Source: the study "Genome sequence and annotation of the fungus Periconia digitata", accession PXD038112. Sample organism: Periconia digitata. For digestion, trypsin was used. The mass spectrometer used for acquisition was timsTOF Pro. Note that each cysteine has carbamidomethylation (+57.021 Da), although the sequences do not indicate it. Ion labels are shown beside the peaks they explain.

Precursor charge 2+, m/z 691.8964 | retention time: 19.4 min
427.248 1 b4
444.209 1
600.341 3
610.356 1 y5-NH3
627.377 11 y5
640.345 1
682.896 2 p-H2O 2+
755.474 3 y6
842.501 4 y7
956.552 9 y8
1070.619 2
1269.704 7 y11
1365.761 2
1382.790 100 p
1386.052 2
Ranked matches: {"IAELNSKPILER": "90%"}
Mods: none; Molecular formula: C61H107N17O19; Calculated monoisotopic mass: 1381.7929 Da; Precursor error: -10.6 ppm; Share of listed intensity explained: 92%; Bonds covered: 5 of 11; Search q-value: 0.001; Source protein: RRM domain-containing protein (PDIGIT_LOCUS10049, A0A9W4UMH0); Protein's organism: Periconia digitata; Measured neutral mass: 1381.778 Da; Cleavage: one end was not made by the enzyme; Stretches of unproven order: A2-L4, P8-R12